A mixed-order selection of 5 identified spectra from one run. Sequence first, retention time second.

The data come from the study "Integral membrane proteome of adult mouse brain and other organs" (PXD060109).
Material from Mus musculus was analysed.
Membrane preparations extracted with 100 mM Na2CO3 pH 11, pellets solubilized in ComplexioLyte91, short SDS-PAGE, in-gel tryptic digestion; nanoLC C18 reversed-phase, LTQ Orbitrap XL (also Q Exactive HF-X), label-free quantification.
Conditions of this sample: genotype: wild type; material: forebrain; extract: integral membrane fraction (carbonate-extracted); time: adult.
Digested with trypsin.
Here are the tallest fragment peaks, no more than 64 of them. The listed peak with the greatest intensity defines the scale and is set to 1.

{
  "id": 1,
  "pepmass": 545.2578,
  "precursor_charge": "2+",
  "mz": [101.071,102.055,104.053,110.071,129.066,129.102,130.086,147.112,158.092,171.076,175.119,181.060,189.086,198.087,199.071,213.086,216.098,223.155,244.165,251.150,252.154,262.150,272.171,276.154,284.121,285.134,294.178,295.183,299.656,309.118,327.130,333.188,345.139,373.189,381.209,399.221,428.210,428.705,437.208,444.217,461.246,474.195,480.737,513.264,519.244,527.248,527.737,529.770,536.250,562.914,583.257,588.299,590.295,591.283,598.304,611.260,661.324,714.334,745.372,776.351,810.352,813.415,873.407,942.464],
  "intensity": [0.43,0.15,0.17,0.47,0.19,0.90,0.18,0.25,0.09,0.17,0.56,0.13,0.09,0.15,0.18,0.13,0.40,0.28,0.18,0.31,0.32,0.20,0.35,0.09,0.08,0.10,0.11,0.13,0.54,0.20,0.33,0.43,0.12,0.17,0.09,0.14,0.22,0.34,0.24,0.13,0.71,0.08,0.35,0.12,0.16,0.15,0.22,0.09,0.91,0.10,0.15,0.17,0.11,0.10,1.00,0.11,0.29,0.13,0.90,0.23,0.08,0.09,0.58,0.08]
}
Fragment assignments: y1 +R 175.12, y2 +S 262.15, y3 +A 333.19, y4 +Q 461.25, y5 +H 598.30, y5 2+ 299.66, y6 +F 745.37, y6 2+ 373.19, y8 2+ +SQ 480.74, b3 +ESQ 345.14, y1-NH3 158.09, y4-NH3 444.22, y7-H2O 2+ 428.21, y7-NH3 2+ 428.71, b2-H2O 199.07, b3-H2O 327.13, b4-H2O 474.20, b5-H2O 611.26, b7-H2O 810.35, a1 102.06, a2 189.09, parent-H2O 2+ 536.25, int(SQ-H2O) 198.09, int(SQ) 216.10, int(FH) 285.13, Q immonium 101.07, H immonium 110.07
Call: ESQFHQASR - 99%
RT: 19.9 min

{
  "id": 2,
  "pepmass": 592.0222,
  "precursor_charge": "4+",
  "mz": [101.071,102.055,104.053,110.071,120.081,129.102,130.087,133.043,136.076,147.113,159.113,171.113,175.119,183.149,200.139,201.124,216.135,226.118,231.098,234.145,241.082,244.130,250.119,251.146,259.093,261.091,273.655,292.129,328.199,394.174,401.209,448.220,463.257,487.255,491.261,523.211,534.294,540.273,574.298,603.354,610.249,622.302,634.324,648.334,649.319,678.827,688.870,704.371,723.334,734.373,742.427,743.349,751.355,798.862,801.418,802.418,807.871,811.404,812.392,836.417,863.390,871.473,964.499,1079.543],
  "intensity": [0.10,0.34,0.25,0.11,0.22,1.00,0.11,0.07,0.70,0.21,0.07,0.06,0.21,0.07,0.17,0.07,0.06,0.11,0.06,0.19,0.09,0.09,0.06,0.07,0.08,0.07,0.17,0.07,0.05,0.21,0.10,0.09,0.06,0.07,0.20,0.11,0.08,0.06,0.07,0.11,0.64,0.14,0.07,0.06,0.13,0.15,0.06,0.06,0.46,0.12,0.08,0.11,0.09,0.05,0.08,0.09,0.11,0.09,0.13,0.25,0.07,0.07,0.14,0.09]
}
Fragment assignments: y1 +K 147.11, y2 +S 234.15, y3 +C(+57.02) 394.17, y5 +SE 610.25, y6 +I 723.33, y7 +I 836.42, y9 +DK 1079.54, y9 2+ 540.27, y11 2+ +NY 678.83, y12 2+ +E 743.35, y13 2+ +E 807.87, b2 +AK 200.14, b3 +Q 328.20, b4 +Y 491.26, b5 +M 622.30, y1-H2O 129.10, y1-NH3 130.09, y2-H2O 216.14, y13-H2O 2+ 798.86, y14-H2O 2+ 863.39, int(IS) 201.12, int(EE-CO) 231.10, int(EE-H2O) 241.08, int(DK) 244.13, int(EE) 259.09, int(ME) 261.09, int(QY) 292.13, Q immonium 101.07, E immonium 102.06, M immonium 104.05, C(cam) immonium 133.04, Y immonium 136.08
Call: AKQYMEEENYDKIISEC(+57.02)SK - 99%
RT: 76.7 min

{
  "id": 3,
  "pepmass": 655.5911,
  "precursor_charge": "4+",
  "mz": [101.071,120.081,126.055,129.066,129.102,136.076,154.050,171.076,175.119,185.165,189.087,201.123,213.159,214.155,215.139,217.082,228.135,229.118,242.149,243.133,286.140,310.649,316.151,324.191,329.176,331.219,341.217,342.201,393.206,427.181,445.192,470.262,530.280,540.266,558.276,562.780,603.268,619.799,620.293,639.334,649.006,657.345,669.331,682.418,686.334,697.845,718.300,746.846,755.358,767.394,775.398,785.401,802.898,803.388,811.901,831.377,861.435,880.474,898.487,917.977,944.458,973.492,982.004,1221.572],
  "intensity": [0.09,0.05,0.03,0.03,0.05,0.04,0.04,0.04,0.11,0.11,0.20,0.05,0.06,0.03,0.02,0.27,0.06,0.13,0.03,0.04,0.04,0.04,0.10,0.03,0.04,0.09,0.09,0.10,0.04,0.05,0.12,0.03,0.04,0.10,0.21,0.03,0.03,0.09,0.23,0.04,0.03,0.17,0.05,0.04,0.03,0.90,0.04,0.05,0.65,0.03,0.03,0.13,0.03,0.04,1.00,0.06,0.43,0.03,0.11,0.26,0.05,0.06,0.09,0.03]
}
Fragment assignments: y1 +R 175.12, y2 +R 331.22, y4 +C(+57.02)E 620.29, y4 2+ 310.65, y8 2+ 562.78, y9 2+ +N 619.80, y10 2+ +V 669.33, y11 2+ +G 697.85, y12 2+ +D 755.36, y13 2+ +I 811.90, y14 2+ +V 861.44, y15 2+ +L 917.98, y16 2+ +Q 982.00, b2 +SE 217.08, b3 +V 316.15, b4 +E 445.19, b5 +L 558.28, b6 +V 657.35, b7 +Q 785.40, b8 +L 898.49, y4-NH3 603.27, y6-NH3 831.38, y7-NH3 944.46, y9-NH3 1221.57, y12-NH3 2+ 746.85, y13-H2O 2+ 802.90, y13-NH3 2+ 803.39, y16-NH3 2+ 973.49, b4-H2O 427.18, b5-H2O 540.27, b6-H2O 639.33, b7-H2O 767.39, b8-H2O 880.47, a2 189.09, a5 530.28, int(LV-CO) 185.17, int(EV-CO) 201.12, int(LV) 213.16, int(QL-CO) 214.16, int(EL-CO) 215.14, int(VQ) 228.14, int(EV) 229.12, int(QL) 242.15, int(EL) 243.13, int(IDG) 286.14, int(VEL-H2O) 324.19, int(LVQ) 341.22, int(VEL) 342.20, int(ELVQ) 470.26, Q immonium 101.07, Y immonium 136.08
Call: SEVELVQLVIDGVNYLIDC(+57.02)ERR - 99%
RT: 151.9 min

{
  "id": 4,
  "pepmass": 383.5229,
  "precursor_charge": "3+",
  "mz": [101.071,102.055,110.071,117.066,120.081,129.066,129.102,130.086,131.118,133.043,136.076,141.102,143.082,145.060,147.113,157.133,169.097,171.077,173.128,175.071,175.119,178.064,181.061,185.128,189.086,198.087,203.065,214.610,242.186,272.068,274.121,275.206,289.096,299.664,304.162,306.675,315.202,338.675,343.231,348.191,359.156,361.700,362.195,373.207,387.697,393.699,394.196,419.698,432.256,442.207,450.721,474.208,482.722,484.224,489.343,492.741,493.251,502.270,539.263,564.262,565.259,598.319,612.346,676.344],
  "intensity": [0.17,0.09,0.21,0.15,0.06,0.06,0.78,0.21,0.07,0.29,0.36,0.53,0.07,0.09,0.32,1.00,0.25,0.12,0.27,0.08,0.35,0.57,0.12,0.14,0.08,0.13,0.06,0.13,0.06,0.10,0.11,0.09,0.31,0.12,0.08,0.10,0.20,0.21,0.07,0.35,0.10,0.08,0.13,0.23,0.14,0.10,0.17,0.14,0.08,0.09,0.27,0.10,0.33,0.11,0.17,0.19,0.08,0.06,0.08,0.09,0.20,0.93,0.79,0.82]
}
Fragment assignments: y1 +R 175.12, y2 +E 304.16, y3 +K 432.26, y5 +PM(+15.99) 676.34, y5 2+ 338.68, y7 2+ +C(+57.02)Q 482.72, y8 2+ +L 539.26, b2 +AL 185.13, y5-CH4SO 612.35, y5-CH4SO 2+ 306.68, y6-H2O 2+ 393.70, y6-NH3 2+ 394.20, y7-CH4SO 2+ 450.72, y7-NH3 2+ 474.21, a2 157.13, Q immonium 101.07, E immonium 102.06, C(cam) immonium 133.04
Call: ALC(+57.02)QPM(+15.99)KER - 99%
RT: 22.0 min

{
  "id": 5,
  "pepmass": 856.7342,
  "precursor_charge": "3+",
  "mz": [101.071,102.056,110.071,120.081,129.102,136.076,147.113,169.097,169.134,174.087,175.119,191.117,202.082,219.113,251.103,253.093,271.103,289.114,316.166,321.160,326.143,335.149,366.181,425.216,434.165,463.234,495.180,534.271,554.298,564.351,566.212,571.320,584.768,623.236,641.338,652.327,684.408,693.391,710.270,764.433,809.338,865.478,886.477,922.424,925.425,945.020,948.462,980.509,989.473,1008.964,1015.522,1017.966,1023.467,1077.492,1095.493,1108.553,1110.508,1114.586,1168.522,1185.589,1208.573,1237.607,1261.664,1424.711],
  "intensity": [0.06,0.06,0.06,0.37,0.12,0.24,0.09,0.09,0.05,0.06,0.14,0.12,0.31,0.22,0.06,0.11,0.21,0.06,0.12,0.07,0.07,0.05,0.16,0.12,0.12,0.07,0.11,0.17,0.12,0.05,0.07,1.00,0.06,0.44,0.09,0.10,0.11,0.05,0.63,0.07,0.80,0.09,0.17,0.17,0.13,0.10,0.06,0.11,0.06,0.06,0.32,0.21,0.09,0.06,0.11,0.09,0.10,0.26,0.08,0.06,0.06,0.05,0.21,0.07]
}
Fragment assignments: y1 +R 175.12, y2 +C(+57.02) 335.15, y3 +C(+57.02) 495.18, y4 +A 566.21, y5 +G 623.24, y6 +S 710.27, y7 +V 809.34, y8 +I 922.42, y9 +T 1023.47, y10 +S 1110.51, y20 2+ 1017.97, b2 +AF 219.11, b3 +F 366.18, b4 +P 463.23, b5 +A 534.27, b10 989.47, b12 +PV 1185.59, y20-H2O 2+ 1008.96, a2 191.12, int(PA) 169.10, int(FPA) 316.17, E immonium 102.06, F immonium 120.08
Call: AFFPAPPSSSPVSGESTIVSGAC(+57.02)C(+57.02)R - 99%
RT: 106.7 min